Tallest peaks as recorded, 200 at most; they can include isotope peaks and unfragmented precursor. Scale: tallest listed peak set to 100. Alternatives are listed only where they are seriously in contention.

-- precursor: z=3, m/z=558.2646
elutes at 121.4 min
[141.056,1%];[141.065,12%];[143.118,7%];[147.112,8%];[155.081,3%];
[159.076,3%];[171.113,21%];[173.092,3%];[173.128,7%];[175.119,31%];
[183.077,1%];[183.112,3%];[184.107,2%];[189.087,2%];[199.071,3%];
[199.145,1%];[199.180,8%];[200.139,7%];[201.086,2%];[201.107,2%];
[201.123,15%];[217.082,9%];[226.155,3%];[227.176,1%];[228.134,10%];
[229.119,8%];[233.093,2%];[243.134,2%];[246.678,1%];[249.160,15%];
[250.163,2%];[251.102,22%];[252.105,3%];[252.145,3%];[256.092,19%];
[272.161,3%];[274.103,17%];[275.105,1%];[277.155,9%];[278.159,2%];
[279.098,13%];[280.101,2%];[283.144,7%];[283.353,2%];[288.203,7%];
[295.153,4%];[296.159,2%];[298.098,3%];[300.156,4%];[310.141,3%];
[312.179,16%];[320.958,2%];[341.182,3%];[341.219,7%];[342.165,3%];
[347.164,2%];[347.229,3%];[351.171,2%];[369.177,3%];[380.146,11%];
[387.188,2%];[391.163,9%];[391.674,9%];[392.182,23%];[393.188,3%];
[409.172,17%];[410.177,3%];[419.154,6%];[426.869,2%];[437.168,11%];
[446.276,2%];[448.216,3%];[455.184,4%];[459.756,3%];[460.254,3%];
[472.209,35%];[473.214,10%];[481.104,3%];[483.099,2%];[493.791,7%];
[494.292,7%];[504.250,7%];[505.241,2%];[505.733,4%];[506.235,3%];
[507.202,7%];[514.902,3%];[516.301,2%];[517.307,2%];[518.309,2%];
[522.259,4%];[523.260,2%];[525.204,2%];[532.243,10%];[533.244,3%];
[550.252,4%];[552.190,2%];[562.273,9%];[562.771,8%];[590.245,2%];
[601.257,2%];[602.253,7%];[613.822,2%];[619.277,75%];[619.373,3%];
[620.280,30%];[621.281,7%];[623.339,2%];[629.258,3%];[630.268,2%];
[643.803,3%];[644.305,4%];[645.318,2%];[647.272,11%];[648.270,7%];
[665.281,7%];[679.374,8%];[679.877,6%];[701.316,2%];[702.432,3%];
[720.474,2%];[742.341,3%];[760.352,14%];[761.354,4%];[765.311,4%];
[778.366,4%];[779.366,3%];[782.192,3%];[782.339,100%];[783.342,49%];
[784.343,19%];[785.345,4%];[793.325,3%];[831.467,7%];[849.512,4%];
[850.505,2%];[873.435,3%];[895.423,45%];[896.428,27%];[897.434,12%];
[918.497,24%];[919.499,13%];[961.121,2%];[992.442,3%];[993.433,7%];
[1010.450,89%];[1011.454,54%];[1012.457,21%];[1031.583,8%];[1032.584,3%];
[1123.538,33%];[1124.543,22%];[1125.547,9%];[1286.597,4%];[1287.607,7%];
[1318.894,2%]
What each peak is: y1 +R (175.119), y2 +H (312.179), y3 +C(cam) (472.209), y4 +F (619.277), y4²⁺ (310.141), y5 +Y (782.339), y5²⁺ (391.674), y6 +I (895.423), y6²⁺ (448.216), y7 +D (1010.450), y7²⁺ (505.733), y8 +L (1123.538), y8²⁺ (562.273), y9 +Y (1286.597), y9²⁺ (643.803), y10²⁺ +D (701.316), b2 +IG (171.113), b3 +T (272.161), b4 +D (387.188), b5 +Y (550.252), b7 +LD (778.366), y2-NH3 (295.153), y3-NH3 (455.184), y4-NH3 (602.253), y5-NH3 (765.311), y7-H2O (992.442), y7-NH3 (993.433), b4-H2O (369.177), b5-H2O (532.243), b6-H2O (645.318), b7-H2O (760.352), b8-H2O (873.435), a2 (143.118), a5 (522.259), int GT-H2O (141.065), int GT (159.076), int TD-CO (189.087), int TD-H2O (199.071), int LD-CO (201.123), int TD (217.082), int LD (229.119), int YL-CO (249.160), int DY-CO (251.102), int GTD-H2O (256.092), int GTD (274.103), int YL (277.155), int DY (279.098), int C(cam)H (298.098), int TDY (380.146), int DYL (392.182), int GTDY (437.168), int YL-CO M+1 (250.163), int DY-CO M+1 (252.105), int GTD M+1 (275.105), int YL M+1 (278.159), int DY M+1 (280.101), y2-NH3 M+1 (296.159), int DYL M+1 (393.188), y3 M+1 (473.214), y7²⁺ M+1 (506.235), a5 M+1 (523.260), b5-H2O M+1 (533.244), y8²⁺ M+1 (562.771), y4 M+1 (620.280), y4 M+2 (621.281), y9²⁺ M+1 (644.305), b7-H2O M+1 (761.354), b7 M+1 (779.366), y5 M+1 (783.342), y5 M+2 (784.343), y5 M+3 (785.345), y6 M+1 (896.428), y6 M+2 (897.434), y7 M+1 (1011.454), y7 M+2 (1012.457), y8 M+1 (1124.543), y8 M+2 (1125.547)
Candidates, best first: {"IGTDYLDIYFC(cam)HR": "secure"}
Molecular formula: C76H109N19O22S; Error: +0.3 ppm; Residues whose order the peaks leave open: I1-G2

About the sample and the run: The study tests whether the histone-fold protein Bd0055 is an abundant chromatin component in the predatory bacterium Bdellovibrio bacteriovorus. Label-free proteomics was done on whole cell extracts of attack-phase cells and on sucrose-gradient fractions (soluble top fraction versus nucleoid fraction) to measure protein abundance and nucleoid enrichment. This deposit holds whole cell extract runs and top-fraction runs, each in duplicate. Conditions of this sample: organism: Bdellovibrio bacteriovorus; material: cells; extract: whole cell extract; method: Q Exactive, HCD, 120 min gradient. Protease for the digest: trypsin. Fragmentation method: HCD.